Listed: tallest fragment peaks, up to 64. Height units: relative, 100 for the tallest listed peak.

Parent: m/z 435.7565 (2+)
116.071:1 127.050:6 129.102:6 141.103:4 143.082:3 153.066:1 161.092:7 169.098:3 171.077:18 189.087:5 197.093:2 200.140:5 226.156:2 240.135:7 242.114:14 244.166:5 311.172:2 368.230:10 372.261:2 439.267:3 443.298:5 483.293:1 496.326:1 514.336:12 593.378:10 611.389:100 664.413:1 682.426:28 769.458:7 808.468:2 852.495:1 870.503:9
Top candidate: TSAPAAKPK
Assignment confidence: 0.99
Formula: C38H67N11O12 | Calculated mass: 869.4971 Da | Share of listed intensity explained: 89% | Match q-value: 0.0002 | Source protein: Histone H1.0 (H1-0, P07305) | Position in protein: 6-14 | Precursor neutral mass: 869.498 Da | Residues whose order the peaks leave open: P8-K9
Peak identities: 244.166 y2, 372.261 y3, 443.298 y4, 514.336 y5, 611.389 y6, 682.426 y7, 769.458 y8, 189.087 b2, 129.102 y1-H2O, 226.156 y2-H2O, 171.077 b2-H2O, 242.114 b3-H2O, 161.092 a2, 870.503 parent, 141.103 AP-CO internal, 143.082 AA internal, 169.098 AP internal, 200.140 AK internal, 240.135 APA internal, 311.172 APAA internal, 368.230 PAAK internal

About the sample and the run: Organism(s): Homo sapiens. Sample details: material: primary tumor tissue (colon); clinical group: colorectal adenocarcinoma; extract: HLA class I peptides (W6/32 immunoprecipitation). The peptides were measured without protease digestion. Analysis was carried out on Orbitrap Ascend.